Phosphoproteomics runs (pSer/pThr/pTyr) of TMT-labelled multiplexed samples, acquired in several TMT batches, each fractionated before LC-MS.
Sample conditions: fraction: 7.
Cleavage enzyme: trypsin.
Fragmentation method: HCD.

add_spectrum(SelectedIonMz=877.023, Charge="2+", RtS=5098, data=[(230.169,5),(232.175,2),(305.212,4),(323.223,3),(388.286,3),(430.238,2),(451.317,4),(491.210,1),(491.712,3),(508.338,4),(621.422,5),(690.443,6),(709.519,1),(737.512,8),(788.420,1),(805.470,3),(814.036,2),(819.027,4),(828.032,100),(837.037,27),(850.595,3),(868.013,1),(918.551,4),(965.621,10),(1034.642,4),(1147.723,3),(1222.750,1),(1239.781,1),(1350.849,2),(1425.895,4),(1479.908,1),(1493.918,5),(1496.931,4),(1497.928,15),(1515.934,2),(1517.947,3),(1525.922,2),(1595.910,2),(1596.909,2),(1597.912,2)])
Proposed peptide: [TMTpro]-K[TMTpro]LDS[Phospho]LGK[TMTpro] (very strong)
Modifications: a TMTpro tag on the N-terminus, a TMTpro tag on K1, phosphorylation on S4 and a TMTpro tag on K7
Theoretical neutral mass: 1752.0368 Da
Explained intensity: 62%
Cleavages seen: 6 of 6
Annotated peaks:
mz,ion
305.212,whole tag
451.317,y1
508.338,y2
621.422,y3
690.443,y4-98
709.519,a1
737.512,b1
788.420,y4
805.470,y5-98
828.032,p-98^2+
850.595,b2
868.013,p-18^2+
918.551,y6-98
965.621,b3
1034.642,b4-98
1147.723,b5-98